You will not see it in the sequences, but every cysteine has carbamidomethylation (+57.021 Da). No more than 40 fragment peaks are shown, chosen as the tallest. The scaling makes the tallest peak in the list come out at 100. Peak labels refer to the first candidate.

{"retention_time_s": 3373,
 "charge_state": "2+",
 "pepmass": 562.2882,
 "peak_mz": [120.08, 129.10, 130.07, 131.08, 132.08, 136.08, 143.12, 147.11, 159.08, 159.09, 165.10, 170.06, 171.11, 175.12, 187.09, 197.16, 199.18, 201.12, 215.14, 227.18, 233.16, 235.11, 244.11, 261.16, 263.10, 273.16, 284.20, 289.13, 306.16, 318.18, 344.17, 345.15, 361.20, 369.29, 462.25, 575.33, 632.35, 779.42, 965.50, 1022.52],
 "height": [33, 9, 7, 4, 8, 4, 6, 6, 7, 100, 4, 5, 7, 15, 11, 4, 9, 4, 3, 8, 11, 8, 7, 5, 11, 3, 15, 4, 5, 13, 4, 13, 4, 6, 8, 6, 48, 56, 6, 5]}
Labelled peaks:
120.08 → imm. F
131.08 → a(2)
143.12 → internal GL-CO
159.08 → b(2)
159.09 → imm. W
171.11 → internal GL
175.12 → y(1)
215.14 → internal LT
244.11 → internal GW
318.18 → internal FGL
344.17 → y(2)-NH3
345.15 → b(3)
361.20 → y(2)
462.25 → y(3)
575.33 → y(4)
632.35 → y(5)
779.42 → y(6)
965.50 → y(7)
1022.52 → y(8)
Match: TGWFGLTWR
Confidence: firm, 99%
Calculated monoisotopic mass: 1122.5611 Da; Share of listed intensity explained: 70%; Bonds covered: 8 of 8; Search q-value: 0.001; Measured neutral mass: 1122.562 Da; Stretches of unproven order: none

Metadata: The sample: organism: Homo sapiens; material: dental calculus; extract: EDTA demineralization, FASP tryptic digest. The proteins were cleaved with trypsin. Instrument = Q Exactive HF.